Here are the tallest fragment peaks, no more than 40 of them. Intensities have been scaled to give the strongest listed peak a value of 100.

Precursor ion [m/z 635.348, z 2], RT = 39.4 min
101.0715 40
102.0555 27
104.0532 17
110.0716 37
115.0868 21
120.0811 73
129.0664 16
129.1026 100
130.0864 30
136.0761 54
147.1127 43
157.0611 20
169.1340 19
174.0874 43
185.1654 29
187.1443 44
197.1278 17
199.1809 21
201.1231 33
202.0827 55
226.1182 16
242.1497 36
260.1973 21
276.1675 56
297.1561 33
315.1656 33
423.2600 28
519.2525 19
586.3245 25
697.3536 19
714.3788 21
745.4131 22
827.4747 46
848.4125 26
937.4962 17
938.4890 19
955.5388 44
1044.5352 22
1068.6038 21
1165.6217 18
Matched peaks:
y1+: 147.1127
y2+: 260.1973
y3+: 423.2600
y4+: 586.3245
y5+: 714.3788
y6+: 827.4747
y7+: 955.5388
y8+: 1068.6038
b2+: 202.0827
b3+: 315.1656
y1-H2O+: 129.1026
y1-NH3+: 130.0864
y5-NH3+: 697.3536
y7-NH3+: 938.4890
b3-H2O+: 297.1561
a2+: 174.0874
internal SL: 201.1231
internal LQ: 242.1497
Imm-Q: 101.0715
Imm-Y: 136.0761
Putative peptide: NSLQIQYYLK
Confidence: 99%
Other possibilities: -
Modifications: none; Cleavages seen: 8 of 9; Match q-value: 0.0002; Organism: Anaerostipes caccae; Precursor neutral mass: 1268.681 Da

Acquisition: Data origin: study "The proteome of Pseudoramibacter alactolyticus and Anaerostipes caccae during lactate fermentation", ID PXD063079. The study covers Anaerostipes caccae and Pseudoramibacter alactolyticus. Proteins were proteolysed with trypsin. Acquisition: HCD on Q Exactive.